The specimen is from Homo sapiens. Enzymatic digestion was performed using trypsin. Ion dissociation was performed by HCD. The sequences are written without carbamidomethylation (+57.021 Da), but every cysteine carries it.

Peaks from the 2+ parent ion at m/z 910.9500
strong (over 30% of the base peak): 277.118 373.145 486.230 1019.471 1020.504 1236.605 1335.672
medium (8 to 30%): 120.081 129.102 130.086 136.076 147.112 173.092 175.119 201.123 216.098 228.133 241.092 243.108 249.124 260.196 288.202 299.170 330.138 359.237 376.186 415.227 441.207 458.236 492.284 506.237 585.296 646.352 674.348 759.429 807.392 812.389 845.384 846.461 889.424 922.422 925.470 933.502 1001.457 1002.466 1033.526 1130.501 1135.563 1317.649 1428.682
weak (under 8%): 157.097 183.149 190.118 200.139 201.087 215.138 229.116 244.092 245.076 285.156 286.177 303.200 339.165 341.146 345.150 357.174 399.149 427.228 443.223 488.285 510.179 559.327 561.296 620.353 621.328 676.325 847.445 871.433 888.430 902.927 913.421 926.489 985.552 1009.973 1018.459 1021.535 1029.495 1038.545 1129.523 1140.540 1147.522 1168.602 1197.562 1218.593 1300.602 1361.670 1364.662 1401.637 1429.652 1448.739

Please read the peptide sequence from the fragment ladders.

From precursor m/z 910.9500 and charge 2+, the neutral mass comes to 1819.885 Da.

y series, C-terminal end first, starting from the mass of water plus a proton (19.018):
y1 175.119: +156.101 = R
y2 288.202: +113.083 = L/I
y3 359.237: +71.035 = A
y4 488.285: +129.048 = E
y5 559.327: +71.042 = A
y6 646.352: +87.025 = S
y7 759.429: +113.077 = L/I
y8 846.461: +87.032 = S
y9 933.502: +87.041 = S
y11 1135.563: +202.061 = a gap that may be A + M, or D + S (this step gives no order)
y12 1236.605: +101.042 = T
y13 1335.672: +99.067 = V
y14 1448.739: +113.067 = L/I
End of the y ladder to MH+: 372.15 = a gap consistent with W + W

b series, read from the N-terminus, starting from a proton (1.007):
b(n) 373.145: +372.138 = a gap (residues unknown)
b(n) 486.230: +113.085 = L/I
b(n) 585.296: +99.066 = V

Together the steps give {372.138}LVT{202.061}SSLSAEALR, with each open stretch written as its mass. L = Leu or Ile.

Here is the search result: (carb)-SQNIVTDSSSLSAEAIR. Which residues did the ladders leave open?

(carb)-SQN weighs 372.139, for the gap of 372.138.
DS weighs 202.059, for the gap of 202.061.
Whole peptide: calculated 1819.891 Da, measured 1819.885.

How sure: 99%
Peaks accounted for: 175.12 is y1, 241.09 is b2-18, 288.20 is y2, 345.15 is a3, 359.24 is y3, 373.15 is b3, 415.23 is y8-17^2, 458.24 is a4, 486.23 is b4, 488.29 is y4, 559.33 is y5, 585.30 is b5, 646.35 is y6, 759.43 is y7, 846.46 is y8, 933.50 is y9, 1135.56 is y11, 1218.59 is y12-18, 1236.61 is y12, 1317.65 is y13-18, 1335.67 is y13, 1448.74 is y14